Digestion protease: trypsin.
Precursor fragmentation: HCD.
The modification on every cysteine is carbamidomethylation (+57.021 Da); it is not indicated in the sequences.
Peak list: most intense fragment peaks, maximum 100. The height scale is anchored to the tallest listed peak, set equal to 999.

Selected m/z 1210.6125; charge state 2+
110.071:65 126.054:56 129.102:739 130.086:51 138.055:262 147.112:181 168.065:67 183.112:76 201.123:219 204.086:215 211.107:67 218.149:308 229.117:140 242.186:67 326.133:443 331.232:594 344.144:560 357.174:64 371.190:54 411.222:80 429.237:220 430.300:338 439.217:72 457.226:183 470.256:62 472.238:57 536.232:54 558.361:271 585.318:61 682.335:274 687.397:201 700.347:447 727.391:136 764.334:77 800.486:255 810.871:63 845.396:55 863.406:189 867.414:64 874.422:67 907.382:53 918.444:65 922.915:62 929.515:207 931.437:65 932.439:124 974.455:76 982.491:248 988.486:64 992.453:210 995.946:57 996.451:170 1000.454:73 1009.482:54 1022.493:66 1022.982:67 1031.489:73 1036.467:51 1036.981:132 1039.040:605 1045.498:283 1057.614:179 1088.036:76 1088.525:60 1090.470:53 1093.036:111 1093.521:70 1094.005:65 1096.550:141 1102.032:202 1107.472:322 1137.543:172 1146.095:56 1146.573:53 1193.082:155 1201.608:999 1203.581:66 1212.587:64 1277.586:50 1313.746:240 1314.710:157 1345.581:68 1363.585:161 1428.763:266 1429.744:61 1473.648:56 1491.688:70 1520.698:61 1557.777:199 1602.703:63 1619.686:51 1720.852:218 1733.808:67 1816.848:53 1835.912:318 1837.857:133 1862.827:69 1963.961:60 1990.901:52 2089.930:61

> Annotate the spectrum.
129.102 = y(1)-H2O, 130.086 = y(1)-NH3, 147.112 = y(1), 201.123 = a(2), 211.107 = b(2)-H2O, 218.149 = y(2), 229.117 = b(2), 242.186 = internal LK, 326.133 = b(3)-H2O, 331.232 = y(3), 344.144 = b(3), 357.174 = internal EQV, 371.190 = internal LEQ, 430.300 = y(4), 439.217 = b(4)-H2O, 457.226 = b(4), 470.256 = internal LEQV, 472.238 = internal DLKD, 536.232 = internal KDYE, 558.361 = y(5), 585.318 = b(5), 682.335 = b(6)-H2O, 687.397 = y(6), 700.347 = b(6), 800.486 = y(7), 810.871 = b(13)++, 845.396 = b(7)-H2O, 863.406 = b(7), 867.414 = b(14)++, 918.444 = y(15)++, 922.915 = b(15)-H2O++, 929.515 = y(8), 974.455 = b(8)-H2O, 982.491 = y(16)++, 992.453 = b(8), 995.946 = b(16)++, 1036.981 = b(17)-NH3++, 1039.040 = y(17)++, 1045.498 = b(17)++, 1057.614 = y(9), 1088.036 = y(18)-NH3++, 1090.470 = b(9)-NH3, 1093.036 = b(18)-H2O++, 1093.521 = b(18)-NH3++, 1096.550 = y(18)++, 1102.032 = b(18)++, 1107.472 = b(9), 1137.543 = b(19)++, 1146.095 = y(19)++, 1201.608 = parent-H2O++, 1313.746 = y(11), 1345.581 = b(11)-H2O, 1363.585 = b(11), 1428.763 = y(12), 1473.648 = b(12)-H2O, 1491.688 = b(12), 1557.777 = y(13), 1602.703 = b(13)-H2O, 1720.852 = y(14), 1733.808 = b(14), 1835.912 = y(15), 1862.827 = b(15), 1963.961 = y(16), 1990.901 = b(16)

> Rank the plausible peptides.
EVDLKDYEDQQKQ(deam)LEQVIAK
Certainty: 99%

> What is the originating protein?
Fibrinogen alpha chain (FGA, P02671), residues 191 to 210.